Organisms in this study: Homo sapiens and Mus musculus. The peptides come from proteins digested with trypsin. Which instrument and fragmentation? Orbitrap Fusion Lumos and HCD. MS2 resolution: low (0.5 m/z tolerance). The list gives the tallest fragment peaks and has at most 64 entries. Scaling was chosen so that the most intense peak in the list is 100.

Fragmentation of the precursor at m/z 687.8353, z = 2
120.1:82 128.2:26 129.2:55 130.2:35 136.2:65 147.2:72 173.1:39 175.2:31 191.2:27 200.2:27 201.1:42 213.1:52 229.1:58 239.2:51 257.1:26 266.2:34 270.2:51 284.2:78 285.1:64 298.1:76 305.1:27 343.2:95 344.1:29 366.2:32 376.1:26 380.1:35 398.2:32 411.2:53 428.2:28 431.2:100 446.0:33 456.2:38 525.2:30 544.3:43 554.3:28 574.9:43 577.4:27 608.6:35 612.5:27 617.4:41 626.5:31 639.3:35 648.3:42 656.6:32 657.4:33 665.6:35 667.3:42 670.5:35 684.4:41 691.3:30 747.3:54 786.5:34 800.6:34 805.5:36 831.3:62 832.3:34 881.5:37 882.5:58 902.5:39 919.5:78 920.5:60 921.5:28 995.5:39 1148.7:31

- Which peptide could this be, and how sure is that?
  C[+125.0477]NINNFIFHK
Confidence: 99%
Not ruled out: -

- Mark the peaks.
  120.1  imm F
147.2  y1
201.1  a1
284.2  y2
343.2  b2
428.2  a3
431.2  y3
456.2  b3
544.3  y4
684.4  b5
691.3  y5
805.5  y6
831.3  b6
832.3  b6 isotope
919.5  y7

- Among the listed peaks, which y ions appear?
  y1, y2, y3, y4, y5, y6 and y7.

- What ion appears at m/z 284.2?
  The signal at m/z 284.2 corresponds to y2, namely the last 2 residues (HK), charge 1+.

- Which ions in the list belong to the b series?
  b2, b3, b5 and b6.

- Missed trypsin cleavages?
  Zero missed sites.